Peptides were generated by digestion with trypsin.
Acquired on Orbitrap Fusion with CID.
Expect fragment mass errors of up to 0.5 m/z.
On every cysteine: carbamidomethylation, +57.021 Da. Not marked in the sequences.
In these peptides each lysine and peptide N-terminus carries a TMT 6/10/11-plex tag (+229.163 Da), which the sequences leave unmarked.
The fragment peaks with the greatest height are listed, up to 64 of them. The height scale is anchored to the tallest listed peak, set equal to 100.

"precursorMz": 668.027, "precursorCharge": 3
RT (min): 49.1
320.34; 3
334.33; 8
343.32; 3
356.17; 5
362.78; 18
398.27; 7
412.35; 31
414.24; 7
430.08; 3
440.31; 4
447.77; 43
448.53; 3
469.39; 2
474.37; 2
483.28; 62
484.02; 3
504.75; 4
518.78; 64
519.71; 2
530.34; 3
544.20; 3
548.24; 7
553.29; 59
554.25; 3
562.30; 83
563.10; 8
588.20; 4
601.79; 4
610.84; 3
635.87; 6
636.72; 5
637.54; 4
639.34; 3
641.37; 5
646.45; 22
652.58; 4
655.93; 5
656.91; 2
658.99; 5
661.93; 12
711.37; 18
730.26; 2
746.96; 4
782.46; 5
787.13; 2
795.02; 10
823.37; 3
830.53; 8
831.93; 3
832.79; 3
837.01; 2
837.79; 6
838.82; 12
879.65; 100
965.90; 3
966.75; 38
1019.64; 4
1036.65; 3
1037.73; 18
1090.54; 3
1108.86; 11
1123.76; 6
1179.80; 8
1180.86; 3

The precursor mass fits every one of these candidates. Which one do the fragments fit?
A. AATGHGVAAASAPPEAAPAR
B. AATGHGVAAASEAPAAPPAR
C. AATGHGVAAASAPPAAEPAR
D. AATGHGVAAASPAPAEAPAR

D fits best.

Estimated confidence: 0.99
Marked peaks:
- 343.32: y3
- 362.78: b6(2+)
- 412.35: b7(2+)
- 447.77: b8(2+)
- 483.28: b9(2+) or y10(2+)
- 518.78: b10(2+)
- 530.34: b4
- 562.30: b11(2+)
- 646.45: b13(2+)
- 711.37: y7
- 782.46: y8
- 795.02: b16(2+)
- 830.53: b17(2+)
- 879.65: y9
- 965.90: b9
- 966.75: y10
- 1036.65: b10
- 1037.73: y11
- 1108.86: y12
- 1123.76: b11
- 1179.80: y13
- 1180.86: y13 13C